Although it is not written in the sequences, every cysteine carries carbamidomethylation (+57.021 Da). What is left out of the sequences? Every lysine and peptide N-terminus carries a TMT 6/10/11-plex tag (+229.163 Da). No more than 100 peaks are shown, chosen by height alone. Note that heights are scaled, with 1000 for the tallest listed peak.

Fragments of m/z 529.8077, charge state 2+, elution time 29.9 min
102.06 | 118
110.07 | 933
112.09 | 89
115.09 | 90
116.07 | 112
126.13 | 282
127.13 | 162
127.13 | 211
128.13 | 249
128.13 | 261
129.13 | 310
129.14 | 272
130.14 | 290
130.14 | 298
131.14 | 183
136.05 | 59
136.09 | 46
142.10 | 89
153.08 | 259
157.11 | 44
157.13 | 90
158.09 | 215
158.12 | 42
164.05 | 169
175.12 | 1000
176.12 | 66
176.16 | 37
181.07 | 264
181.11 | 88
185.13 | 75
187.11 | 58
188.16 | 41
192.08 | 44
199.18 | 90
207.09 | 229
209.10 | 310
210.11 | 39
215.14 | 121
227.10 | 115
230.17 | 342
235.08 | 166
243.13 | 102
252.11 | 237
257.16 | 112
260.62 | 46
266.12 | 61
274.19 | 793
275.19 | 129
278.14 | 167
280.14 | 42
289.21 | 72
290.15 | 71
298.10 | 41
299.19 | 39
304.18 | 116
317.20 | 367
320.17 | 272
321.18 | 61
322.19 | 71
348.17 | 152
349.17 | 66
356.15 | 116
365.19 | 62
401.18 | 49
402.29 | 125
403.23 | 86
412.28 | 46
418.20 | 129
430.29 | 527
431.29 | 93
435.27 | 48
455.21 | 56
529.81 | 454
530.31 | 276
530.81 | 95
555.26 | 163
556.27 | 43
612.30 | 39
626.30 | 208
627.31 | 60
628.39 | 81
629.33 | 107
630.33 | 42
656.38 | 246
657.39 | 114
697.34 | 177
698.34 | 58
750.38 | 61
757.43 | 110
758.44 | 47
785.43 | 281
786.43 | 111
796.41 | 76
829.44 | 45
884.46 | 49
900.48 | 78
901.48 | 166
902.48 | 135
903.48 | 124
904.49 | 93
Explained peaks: 175.12 (y1 +R), 290.15 (y2 +D), 403.23 (y3 +L), 629.33 (y5 +PE), 317.20 (b1 +S), 430.29 (b2 +L), 656.38 (b4 +PE), 157.11 (y1-H2O), 158.09 (y1-NH3), 612.30 (y5-NH3), 412.28 (b2-H2O), 289.21 (a1), 402.29 (a2), 628.39 (a4), 529.81 (prec 2+), 455.21 (PELD internal), 102.06 (imm. E), 112.09 (imm. R-NH3), 230.17 (intact tag), 126.13 (reporter ion), 127.13 (reporter ion), 127.13 (reporter ion), 128.13 (reporter ion), 128.13 (reporter ion), 129.13 (reporter ion), 129.14 (reporter ion), 130.14 (reporter ion), 130.14 (reporter ion), 131.14 (reporter ion), 176.12 (y1 iso1), 431.29 (b2 iso1), 530.31 (prec 2+ iso1), 530.81 (prec 2+ iso2), 630.33 (y5 iso1), 657.39 (b4 iso1)
Best candidate: SLPELDR
Confidence: 98%
Modifications: only the fixed ones
Elemental formula: C43[13C]4H80N11[15N]O15
Calculated monoisotopic mass: 1057.5971 Da
Precursor error: +3.6 ppm
Share of listed intensity explained: 46%
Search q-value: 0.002
Organism: Mus musculus
Order not shown by the fragments: P3-E4

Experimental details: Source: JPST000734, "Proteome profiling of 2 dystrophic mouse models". Taxon: Mus musculus. Recorded for this sample: strain: C57BL/6 background; material: tibialis anterior muscle; health: mixed: healthy and Duchenne muscular dystrophy models; time: 16 weeks of age; multiplexed genotypes: wild type, mdx, mdx52 (3 mice each); fraction: IEF fraction 46. Digested with trypsin. Acquisition: HCD on Q Exactive.